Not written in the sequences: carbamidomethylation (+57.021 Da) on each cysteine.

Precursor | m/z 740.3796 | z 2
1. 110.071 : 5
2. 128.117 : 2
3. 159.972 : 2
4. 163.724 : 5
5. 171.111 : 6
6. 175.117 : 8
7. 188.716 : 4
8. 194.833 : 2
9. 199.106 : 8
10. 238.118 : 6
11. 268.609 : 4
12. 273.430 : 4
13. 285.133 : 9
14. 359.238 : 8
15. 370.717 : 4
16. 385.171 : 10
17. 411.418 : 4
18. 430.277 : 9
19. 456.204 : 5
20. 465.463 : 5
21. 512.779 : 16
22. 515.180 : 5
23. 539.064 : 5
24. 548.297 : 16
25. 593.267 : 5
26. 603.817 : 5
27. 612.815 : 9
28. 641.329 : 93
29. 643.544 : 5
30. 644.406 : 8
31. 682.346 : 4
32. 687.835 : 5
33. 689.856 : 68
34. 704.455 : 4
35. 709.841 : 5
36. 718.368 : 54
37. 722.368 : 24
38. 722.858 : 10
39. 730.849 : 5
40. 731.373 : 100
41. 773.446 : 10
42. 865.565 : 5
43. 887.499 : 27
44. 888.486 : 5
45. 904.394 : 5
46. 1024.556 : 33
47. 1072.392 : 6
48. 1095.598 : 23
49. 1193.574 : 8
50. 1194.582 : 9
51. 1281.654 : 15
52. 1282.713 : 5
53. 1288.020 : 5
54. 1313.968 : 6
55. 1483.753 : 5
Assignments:
imm H: 110.071
a2: 171.111
y1: 175.117
b2: 199.106
b3-H2O: 238.118
y3: 359.238
b4: 385.171
y4: 430.277
b5: 456.204
y9^2+: 512.779
y10^2+: 548.297
b6: 593.267
y11-H2O^2+: 603.817
y11^2+: 612.815
y12^2+: 641.329
y6: 644.406
y13^2+: 689.856
prec-H2O^2+: 731.373
y7: 773.446
y8: 887.499
y9: 1024.556
y10: 1095.598
y12: 1281.654
Sequence: TPGEAHNETLAALR, probability 99%
PTMs: none
Mass error: -2.1 ppm
Intensity explained: 68%
Cleavages seen: 11 of 13
Neutral mass: 1478.745 Da

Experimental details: Sample conditions: run type: standard. Method used for fragmentation: HCD. The peptides are synthetic standards.